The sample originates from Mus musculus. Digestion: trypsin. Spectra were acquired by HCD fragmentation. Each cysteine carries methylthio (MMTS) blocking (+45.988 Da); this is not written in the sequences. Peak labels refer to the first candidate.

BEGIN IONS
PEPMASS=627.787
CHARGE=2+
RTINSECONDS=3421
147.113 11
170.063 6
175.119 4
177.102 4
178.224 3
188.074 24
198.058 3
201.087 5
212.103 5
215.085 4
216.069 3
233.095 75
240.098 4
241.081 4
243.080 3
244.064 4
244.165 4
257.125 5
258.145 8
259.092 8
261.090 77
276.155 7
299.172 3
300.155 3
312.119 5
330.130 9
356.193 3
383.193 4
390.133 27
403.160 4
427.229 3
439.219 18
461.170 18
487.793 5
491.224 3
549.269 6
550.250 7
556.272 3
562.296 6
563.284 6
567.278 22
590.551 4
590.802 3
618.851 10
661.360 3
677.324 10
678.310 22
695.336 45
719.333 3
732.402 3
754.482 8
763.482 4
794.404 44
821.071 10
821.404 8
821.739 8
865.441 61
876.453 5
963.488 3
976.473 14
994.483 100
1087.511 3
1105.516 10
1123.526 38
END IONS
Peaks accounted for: y1 +K (147.11), y2 +E (276.16), y3 +Y (439.22), y4 +Q (567.28), y5 +Q (695.34), y6 +V (794.40), y7 +A (865.44), y8 +E (994.48), y9 +E (1123.53), b2 +ME (261.09), b3 +E (390.13), b4 +A (461.17), y2-H2O (258.15), y4-H2O (549.27), y4-NH3 (550.25), y5-H2O (677.32), y5-NH3 (678.31), y8-H2O (976.47), y9-H2O (1105.52), b2-H2O (243.08), a2 (233.10), int EA (201.09), int EE-H2O (241.08), int QQ (257.13), int EE (259.09), int AVQ (299.17), int EAV (300.16), int EEA-H2O (312.12), int EEA (330.13), int VQQ (356.19), int AVQQ (427.23)
Peptide call: MEEAVQQYEK
How sure: secure
PTMs: none | Elemental formula: C53H83N13O20S | Monoisotopic mass: 1253.5598 Da | Share of listed intensity explained: 79% | Bond coverage: 9 of 9